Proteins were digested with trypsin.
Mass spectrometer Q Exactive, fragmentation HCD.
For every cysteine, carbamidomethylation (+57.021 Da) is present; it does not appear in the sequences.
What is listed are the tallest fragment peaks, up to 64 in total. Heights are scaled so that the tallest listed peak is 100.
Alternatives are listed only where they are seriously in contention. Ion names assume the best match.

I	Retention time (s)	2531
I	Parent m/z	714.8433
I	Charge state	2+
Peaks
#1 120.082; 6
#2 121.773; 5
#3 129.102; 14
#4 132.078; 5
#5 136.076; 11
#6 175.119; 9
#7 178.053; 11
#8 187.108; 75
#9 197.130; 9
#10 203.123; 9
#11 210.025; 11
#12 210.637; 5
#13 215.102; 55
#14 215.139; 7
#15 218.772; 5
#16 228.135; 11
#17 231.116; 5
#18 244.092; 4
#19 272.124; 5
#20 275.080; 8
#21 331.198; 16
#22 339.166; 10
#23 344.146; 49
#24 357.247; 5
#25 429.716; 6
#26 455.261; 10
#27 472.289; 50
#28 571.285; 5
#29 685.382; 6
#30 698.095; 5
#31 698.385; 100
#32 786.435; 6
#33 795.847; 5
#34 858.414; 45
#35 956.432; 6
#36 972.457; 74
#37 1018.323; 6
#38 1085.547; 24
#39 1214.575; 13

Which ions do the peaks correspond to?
{"y1": 175.119, "y4": 472.289, "y6": 698.385, "y7": 858.414, "y7²⁺": 429.716, "y8": 972.457, "y9": 1085.547, "y10": 1214.575, "b2": 215.102, "b3": 344.146, "y4-NH3": 455.261, "a2": 187.108, "internal IN": 228.135, "internal NC": 275.080}

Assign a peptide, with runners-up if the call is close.
DVEINCPEPSIR (prob. 99%)

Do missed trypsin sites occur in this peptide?
The peptide contains none.